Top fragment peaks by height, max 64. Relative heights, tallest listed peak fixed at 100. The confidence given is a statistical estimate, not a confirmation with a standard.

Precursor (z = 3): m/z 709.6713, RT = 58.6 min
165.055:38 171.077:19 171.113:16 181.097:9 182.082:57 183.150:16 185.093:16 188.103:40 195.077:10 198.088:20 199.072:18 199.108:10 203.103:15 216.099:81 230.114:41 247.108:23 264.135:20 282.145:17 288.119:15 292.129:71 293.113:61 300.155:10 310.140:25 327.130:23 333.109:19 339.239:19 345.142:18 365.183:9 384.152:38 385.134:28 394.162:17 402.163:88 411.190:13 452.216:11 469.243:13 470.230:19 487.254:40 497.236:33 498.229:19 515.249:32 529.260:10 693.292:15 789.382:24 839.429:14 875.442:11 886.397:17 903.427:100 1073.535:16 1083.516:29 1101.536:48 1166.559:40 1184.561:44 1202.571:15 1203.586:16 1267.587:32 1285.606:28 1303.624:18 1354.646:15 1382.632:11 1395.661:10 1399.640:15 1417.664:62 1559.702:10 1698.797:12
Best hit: NTEGIPIKSTM[+15.9949]DNPTTTQY
Confidence in the match: firm
Alternatives: none in contention
Modified residues: oxidation on M11 | Chemical formula: C89H143N23O35S | Monoisotopic mass: 2125.9838 Da | Precursor mass error: +3.9 ppm | Explained intensity: 59% | Bond coverage: 9 of 18 | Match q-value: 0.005 | From protein: Dynein light chain roadblock-type 1 (DYNLRB1, Q9NP97) | Position in protein: 24-42 | Neutral mass: 2125.992 Da
Annotated peaks: b4 (402.163), b2 (216.099), y2-H2O (292.129), b13 (1417.664), y2-NH3 (293.113), y1 (182.082), internal TQ (230.114), a2 (188.103), a5 (487.254), b4-H2O (384.152), b5-H2O (497.236), b5 (515.249), b4-NH3 (385.134), b12-H2O (1285.606), y2 (310.140), b3-H2O (327.130), b2-H2O (198.088), internal PIK (339.239), b12 (1303.624), b2-NH3 (199.072), b3 (345.142), internal EGI-H2O (282.145), y3-NH3 (394.162), internal TT-H2O (185.093), internal GI (171.113), internal TEG (288.119), internal TT (203.103), y3 (411.190), b16-H2O (1698.797), internal PT (199.108), internal PTTTQ (529.260), internal EGI (300.155), internal PT-H2O (181.097)

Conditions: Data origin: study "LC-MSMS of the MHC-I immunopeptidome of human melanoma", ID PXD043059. The sample was obtained from Homo sapiens. The sample: extract: MHC class I immunoprecipitated peptides. The peptides were measured without protease digestion. Instrument | orbitrap.